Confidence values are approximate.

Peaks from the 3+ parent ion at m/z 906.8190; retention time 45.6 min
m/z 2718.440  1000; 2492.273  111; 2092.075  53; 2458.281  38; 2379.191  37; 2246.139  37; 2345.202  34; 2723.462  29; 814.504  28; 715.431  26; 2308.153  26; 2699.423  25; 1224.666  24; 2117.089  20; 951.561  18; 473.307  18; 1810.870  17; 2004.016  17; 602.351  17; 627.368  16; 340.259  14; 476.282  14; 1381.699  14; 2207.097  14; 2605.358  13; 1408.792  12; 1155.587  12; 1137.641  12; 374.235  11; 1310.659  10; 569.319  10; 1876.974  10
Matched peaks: 374.235: y3, 473.307: y4, 602.351: y5, 715.431: y6, 814.504: y7, 951.561: y8, 476.282: y8++, 1137.641: y9, 569.319: y9++, 1224.666: y10, 1408.792: y12, 2092.075: y18, 2207.097: y19, 2308.153: y20, 2379.191: y21, 2492.273: y22, 2605.358: y23, 340.259: b3, 627.368: b6, 1310.659: b12, 1381.699: b13, 2004.016: b18, 2117.089: b19, 2246.139: b20, 2345.202: b21, 2458.281: b22, 2718.440: parent
Top candidate: LILATDPDREGEAISWHVLEVLNK
Confidence: 99%
Modified residues: none
Monoisotopic mass: 2717.4388 Da
Explained intensity: 95%
Bonds covered: 17 of 23
Precursor neutral mass: 2717.435 Da

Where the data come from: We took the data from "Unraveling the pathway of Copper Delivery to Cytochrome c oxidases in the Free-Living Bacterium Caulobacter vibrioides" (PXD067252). The sample comes from Caulobacter vibrioides NA1000. Sample details: strain: NA1000; material: whole cells. Digested with trypsin. The instrument was timsTOF Pro.